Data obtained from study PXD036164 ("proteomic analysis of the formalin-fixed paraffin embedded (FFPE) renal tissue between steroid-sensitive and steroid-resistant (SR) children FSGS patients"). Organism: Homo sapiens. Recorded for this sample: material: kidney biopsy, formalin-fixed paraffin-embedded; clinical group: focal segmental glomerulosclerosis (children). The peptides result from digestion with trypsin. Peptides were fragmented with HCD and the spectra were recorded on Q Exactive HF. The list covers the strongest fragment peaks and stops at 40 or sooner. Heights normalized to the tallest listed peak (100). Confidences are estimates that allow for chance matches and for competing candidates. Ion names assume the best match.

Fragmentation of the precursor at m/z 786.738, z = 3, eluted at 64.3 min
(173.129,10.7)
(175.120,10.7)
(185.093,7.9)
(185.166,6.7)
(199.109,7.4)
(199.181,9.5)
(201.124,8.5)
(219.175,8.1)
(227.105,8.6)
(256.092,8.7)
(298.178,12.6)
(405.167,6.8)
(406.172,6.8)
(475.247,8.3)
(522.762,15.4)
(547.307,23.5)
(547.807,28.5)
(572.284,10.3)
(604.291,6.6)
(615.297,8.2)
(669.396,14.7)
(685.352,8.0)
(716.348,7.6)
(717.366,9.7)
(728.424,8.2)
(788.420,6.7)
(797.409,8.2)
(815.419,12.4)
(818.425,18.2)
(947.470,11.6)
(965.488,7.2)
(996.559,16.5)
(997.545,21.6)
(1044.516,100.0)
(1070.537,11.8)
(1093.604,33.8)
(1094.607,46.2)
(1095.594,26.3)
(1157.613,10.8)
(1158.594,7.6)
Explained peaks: 175.120: y1, 475.247: y3, 604.291: y4, 717.366: y5, 818.425: y6, 947.470: y7, 1044.516: y8, 522.762: y8^2+, 1157.613: y9, 615.297: b5, 716.348: b6, 815.419: b7, 797.409: b7-H2O
First choice: LQNC[Carbamidomethyl]VTVGESLLPETLENWR
How sure: 99%
Modified residues: carbamidomethylation on C4
Formula: C102H164N28O34S
Calculated mass: 2357.1685 Da
Matched intensity: 38%
Bonds covered: 11 of 19
Protein match: Acyl-coenzyme A synthetase ACSM2A, mitochondrial (ACSM2A, Q08AH3)
Protein's organism: Homo sapiens
Cleavage: one end was not made by the enzyme